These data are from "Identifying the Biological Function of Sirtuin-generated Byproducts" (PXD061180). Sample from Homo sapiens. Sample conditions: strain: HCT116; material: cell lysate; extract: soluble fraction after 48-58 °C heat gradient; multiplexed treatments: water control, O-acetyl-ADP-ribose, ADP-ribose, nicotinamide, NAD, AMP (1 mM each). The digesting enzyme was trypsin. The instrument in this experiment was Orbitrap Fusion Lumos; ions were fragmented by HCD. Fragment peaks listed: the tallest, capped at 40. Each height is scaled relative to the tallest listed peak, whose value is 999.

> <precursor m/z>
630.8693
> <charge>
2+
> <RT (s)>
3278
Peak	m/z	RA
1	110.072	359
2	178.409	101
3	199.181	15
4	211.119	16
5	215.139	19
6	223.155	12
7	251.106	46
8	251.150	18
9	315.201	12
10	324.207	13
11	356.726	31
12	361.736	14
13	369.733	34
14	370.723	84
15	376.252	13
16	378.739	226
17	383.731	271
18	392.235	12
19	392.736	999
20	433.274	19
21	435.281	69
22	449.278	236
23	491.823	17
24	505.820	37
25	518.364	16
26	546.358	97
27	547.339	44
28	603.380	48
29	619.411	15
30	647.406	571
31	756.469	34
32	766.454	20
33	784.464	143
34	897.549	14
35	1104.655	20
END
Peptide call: [TMTpro]-AGLTHIITM
Match confidence: low, 50%
Other contenders: [TMTpro]-AGLTHLITM [low, 50%]
The I/L forms fit the peaks equally well.
Precursor neutral mass: 1259.724 Da
Marked peaks (first sequence): y(2) (251.106), b(1) (376.252), b(2) (433.274), b(3) (546.358), b(4) (647.406), b(5) (784.464), b(5) 2+ (392.736), b(6) (897.549), b(6) 2+ (449.278), b(7) 2+ (505.820), b(5)-H2O (766.454), b(5)-H2O 2+ (383.731), b(8)-H2O 2+ (547.339), a(3) (518.364), a(4) (619.411), a(5) (756.469), internal LT (215.139), internal HI-CO (223.155), internal HI (251.150), H immonium (110.072)